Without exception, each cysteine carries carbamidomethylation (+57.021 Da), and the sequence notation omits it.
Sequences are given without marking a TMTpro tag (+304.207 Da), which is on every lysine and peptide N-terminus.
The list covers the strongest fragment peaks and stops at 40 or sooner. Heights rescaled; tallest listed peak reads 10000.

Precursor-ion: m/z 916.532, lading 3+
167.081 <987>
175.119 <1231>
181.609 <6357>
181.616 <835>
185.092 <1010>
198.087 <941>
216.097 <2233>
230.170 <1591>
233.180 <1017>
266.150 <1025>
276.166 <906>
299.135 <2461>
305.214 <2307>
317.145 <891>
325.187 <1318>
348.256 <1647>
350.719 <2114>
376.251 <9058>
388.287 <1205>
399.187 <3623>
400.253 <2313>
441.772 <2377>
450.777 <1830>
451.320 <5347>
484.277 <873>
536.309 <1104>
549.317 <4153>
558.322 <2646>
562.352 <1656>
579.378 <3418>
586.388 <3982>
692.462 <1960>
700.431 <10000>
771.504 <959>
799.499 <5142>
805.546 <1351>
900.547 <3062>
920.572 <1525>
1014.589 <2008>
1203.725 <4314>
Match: APLNVTNTAGTSLPSVDLLQK
Confidence in the match: confident
Molecular formula: C109[13C]14H209N27[15N]4O38
Calculated mass: 2746.5726 Da
Intensity explained: 69%
Bonds covered: 12 of 20
Protein: mRNA-decapping enzyme 1A (DCP1A, Q9NPI6)
Protein positions: 377-397
Taxon: Homo sapiens
Peak annotations: 167.081 (internal-PS-H2O), 185.092 (internal-PS), 198.087 (internal-TN-H2O), 216.097 (internal-TN), 299.135 (internal-TNT-H2O), 305.214 (cleaved tag), 317.145 (internal-TNT), 325.187 (internal-PLN), 348.256 (a1), 376.251 (b1), 399.187 (internal-PSVD), 451.320 (y1), 562.352 (y2-NH3), 579.378 (y2), 586.388 (b3), 692.462 (y3), 700.431 (b4), 771.504 (a5), 799.499 (b5), 805.546 (y4), 900.547 (b6), 920.572 (y5), 1014.589 (b7), 1203.725 (y8)

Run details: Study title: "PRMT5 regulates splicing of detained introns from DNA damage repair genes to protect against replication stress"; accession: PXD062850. The biological source of the sample is Homo sapiens. Sample details: material: Merkel cell carcinoma cells. Proteins were proteolysed with trypsin. Acquisition details: instrument Orbitrap Eclipse, fragmentation HCD.